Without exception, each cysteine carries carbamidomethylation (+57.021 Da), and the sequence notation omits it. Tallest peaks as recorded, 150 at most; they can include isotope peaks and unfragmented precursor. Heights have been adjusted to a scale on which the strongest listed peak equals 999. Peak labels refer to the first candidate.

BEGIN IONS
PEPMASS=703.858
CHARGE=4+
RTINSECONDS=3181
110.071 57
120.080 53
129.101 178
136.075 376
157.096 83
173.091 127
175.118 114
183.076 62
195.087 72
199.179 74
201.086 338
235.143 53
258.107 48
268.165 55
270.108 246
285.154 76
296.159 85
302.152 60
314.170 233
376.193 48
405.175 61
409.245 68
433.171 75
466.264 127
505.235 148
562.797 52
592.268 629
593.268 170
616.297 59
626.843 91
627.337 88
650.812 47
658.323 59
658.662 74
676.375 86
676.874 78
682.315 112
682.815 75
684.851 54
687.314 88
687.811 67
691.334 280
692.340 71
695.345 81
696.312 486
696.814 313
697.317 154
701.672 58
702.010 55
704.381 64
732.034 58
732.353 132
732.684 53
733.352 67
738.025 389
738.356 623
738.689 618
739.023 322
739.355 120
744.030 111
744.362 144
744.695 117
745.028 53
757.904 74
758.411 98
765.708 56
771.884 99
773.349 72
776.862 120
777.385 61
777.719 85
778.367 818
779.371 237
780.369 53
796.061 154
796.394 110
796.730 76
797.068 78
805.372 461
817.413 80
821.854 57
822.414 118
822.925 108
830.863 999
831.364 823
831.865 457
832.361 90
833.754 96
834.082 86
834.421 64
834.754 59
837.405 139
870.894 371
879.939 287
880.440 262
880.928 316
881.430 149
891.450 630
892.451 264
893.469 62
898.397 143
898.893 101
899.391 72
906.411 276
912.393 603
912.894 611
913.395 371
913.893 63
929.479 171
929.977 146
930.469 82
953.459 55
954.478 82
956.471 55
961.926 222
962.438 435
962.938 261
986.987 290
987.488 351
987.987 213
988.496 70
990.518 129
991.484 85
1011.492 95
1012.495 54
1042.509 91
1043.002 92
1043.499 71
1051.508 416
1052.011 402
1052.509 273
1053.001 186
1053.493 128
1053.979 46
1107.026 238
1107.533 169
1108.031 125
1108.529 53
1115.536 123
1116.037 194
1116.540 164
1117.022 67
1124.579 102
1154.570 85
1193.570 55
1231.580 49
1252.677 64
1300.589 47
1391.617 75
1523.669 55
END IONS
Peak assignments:
- y1 +R, 175.118
- y6, 817.413
- y7 +H, 954.478
- y8 +G, 1011.492
- y9 +L, 1124.579
- y9^2, 562.797
- y10 +K, 1252.677
- y10^2, 626.843
- y11^2 +V, 676.375
- y12^2 +Y, 757.904
- y13^2 +E, 822.414
- y14^2 +D, 879.939
- y15^2 +V, 929.479
- y16^2 +D, 986.987
- y16^3, 658.323
- y17^2 +E, 1051.508
- y18^2 +Q, 1115.536
- y18^3, 744.030
- y20^2 +GV, 1193.570
- y20^3, 796.061
- y21^3 +L, 833.754
- b2 +EA, 201.086
- b3 +L, 314.170
- b22^3, 837.405
- y17-H2O^2, 1042.509
- y18-NH3^2, 1107.026
- b2-H2O, 183.076
- b3-H2O, 296.159
- b4-H2O, 409.245
- b5-H2O, 466.264
- a2, 173.091
- internal GVQ, 285.154
- H immonium, 110.071
- Y immonium, 136.075
- y16^3 iso1, 658.662
- y11^2 iso1, 676.874
- y18^3 iso1, 744.362
- y18^3 iso2, 744.695
- y18^3 iso3, 745.028
- y12^2 iso1, 758.411
- y20^3 iso1, 796.394
- y20^3 iso2, 796.730
- y20^3 iso3, 797.068
- y21^3 iso1, 834.082
- y21^3 iso2, 834.421
- y21^3 iso3, 834.754
- y14^2 iso1, 880.440
- y15^2 iso1, 929.977
- y16^2 iso1, 987.488
- y16^2 iso2, 987.987
- y16^2 iso3, 988.496
- y8 iso1, 1012.495
- y17-H2O^2 iso1, 1043.002
- y17-H2O^2 iso2, 1043.499
- y17^2 iso1, 1052.011
- y17^2 iso2, 1052.509
- y18-NH3^2 iso1, 1107.533
- y18-NH3^2 iso2, 1108.031
- y18-NH3^2 iso3, 1108.529
- y18^2 iso1, 1116.037
- y18^2 iso2, 1116.540
Top candidate: EALLGVQEDVDEYVKLGHEEQQKR
Est. probability: 0.99
Modified residues: none
Chemical formula: C121H194N34O43
Theoretical neutral mass: 2811.4039 Da
Matched intensity: 33%
Bonds covered: 18 of 23
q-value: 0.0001
Protein's organism: Homo sapiens
Precursor neutral mass: 2811.403 Da
Likely co-fragmented peptide: HGMFLVRDSSTCPGDYVLSVSENSR (4+), giving b2 195.087, y3 376.193, y4 505.235, y5 592.268, y6 691.334, y7 778.367, y8 891.450, b8 956.471, y9 990.518, b11 1231.580, b12 1391.617

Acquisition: In terms of species, the sample is from Homo sapiens. The sample: strain: HAP1; material: cells; genotype: ADO knockout, transfected with JUNB-FLAG plasmid; health: chronic myelogenous leukemia derived cell line; treatment: non-targeting control siRNA; dose: 25 nM siRNA; medium: IMDM; extract: JUNB-FLAG immunoprecipitation (Flag-Trap), Arg-C digest. Measured on Orbitrap Eclipse (HCD).